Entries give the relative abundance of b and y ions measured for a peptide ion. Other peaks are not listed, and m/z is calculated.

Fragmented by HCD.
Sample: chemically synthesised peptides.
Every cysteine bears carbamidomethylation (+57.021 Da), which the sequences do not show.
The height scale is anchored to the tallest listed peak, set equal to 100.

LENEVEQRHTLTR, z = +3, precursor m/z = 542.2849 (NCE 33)
Masse 175.119 Int. 6 <y1>, Masse 243.134 Int. 13 <b2>
Masse 276.167 Int. 1 <y2>, Masse 357.177 Int. 2 <b3>
Masse 389.251 Int. 2 <y3>, Masse 392.233 Int. 1 <y6^2>
Masse 456.262 Int. 13 <y7^2>, Masse 486.219 Int. 1 <b4>
Masse 490.298 Int. 3 <y4>, Masse 520.783 Int. 10 <y8^2>
Masse 570.318 Int. 19 <y9^2>, Masse 627.357 Int. 4 <y5>
Masse 634.839 Int. 16 <y10^2>, Masse 675.344 Int. 1 <b11^2>
Masse 691.860 Int. 100 <y11^2>, Masse 756.382 Int. 57 <y12^2>

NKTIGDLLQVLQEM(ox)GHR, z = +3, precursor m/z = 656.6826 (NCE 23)
Masse 175.119 Int. 5 <y1>, Masse 243.145 Int. 31 <b2>
Masse 258.621 Int. 3 <y4^2>, Masse 312.178 Int. 1 <y2>
Masse 344.193 Int. 15 <b3>, Masse 369.199 Int. 4 <y3>
Masse 371.708 Int. 1 <b7^2>, Masse 387.172 Int. 1 <y6^2>
Masse 428.250 Int. 1 <b8^2>, Masse 443.714 Int. 7 <y7^2>
Masse 457.277 Int. 6 <b4>, Masse 492.280 Int. 9 <b9^2>
Masse 493.248 Int. 3 <y8^2>, Masse 516.235 Int. 3 <y4>
Masse 541.814 Int. 10 <b10^2>, Masse 557.277 Int. 6 <y9^2>
Masse 598.356 Int. 3 <b11^2>, Masse 613.819 Int. 3 <y10^2>
Masse 629.325 Int. 13 <b6>, Masse 670.361 Int. 6 <y11^2>
Masse 742.409 Int. 10 <b7>, Masse 756.385 Int. 25 <y13^2>
Masse 773.336 Int. 19 <y6>, Masse 812.927 Int. 32 <y14^2>
Masse 863.451 Int. 100 <y15^2>, Masse 886.420 Int. 17 <y7>
Masse 897.464 Int. 5 <b16^2>, Masse 983.552 Int. 8 <b9>
Masse 985.488 Int. 9 <y8>, Masse 1082.620 Int. 6 <b10>
Masse 1113.547 Int. 3 <y9>

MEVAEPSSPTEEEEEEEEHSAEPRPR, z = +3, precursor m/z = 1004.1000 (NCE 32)
Masse 175.119 Int. 6 <y1>, Masse 261.090 Int. 89 <b2>
Masse 272.172 Int. 6 <y2>, Masse 360.159 Int. 33 <b3>
Masse 431.196 Int. 12 <b4>, Masse 475.252 Int. 3 <y8^2>
Masse 525.326 Int. 30 <y4>, Masse 560.238 Int. 4 <b5>
Masse 733.337 Int. 2 <y12^2>, Masse 862.380 Int. 5 <y14^2>
Masse 926.901 Int. 8 <y15^2>, Masse 949.496 Int. 7 <y8>
Masse 1078.539 Int. 4 <y9>, Masse 1090.472 Int. 13 <y18^2>
Masse 1133.988 Int. 6 <y19^2>, Masse 1177.504 Int. 11 <y20^2>
Masse 1226.031 Int. 100 <y21^2>, Masse 1290.552 Int. 11 <y22^2>
Masse 1326.071 Int. 14 <y23^2>, Masse 1375.605 Int. 5 <y24^2>

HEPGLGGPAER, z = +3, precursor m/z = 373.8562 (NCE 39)
Masse 175.119 Int. 59 <y1>, Masse 236.629 Int. 32 <y4^2>
Masse 265.140 Int. 2 <y5^2>, Masse 267.109 Int. 100 <b2>
Masse 304.162 Int. 17 <y2>, Masse 375.199 Int. 79 <y3>
Masse 421.183 Int. 83 <b4>, Masse 472.251 Int. 35 <y4>
Masse 529.273 Int. 12 <y5>, Masse 534.267 Int. 3 <b5>
Masse 586.294 Int. 29 <y6>, Masse 648.310 Int. 1 <b7>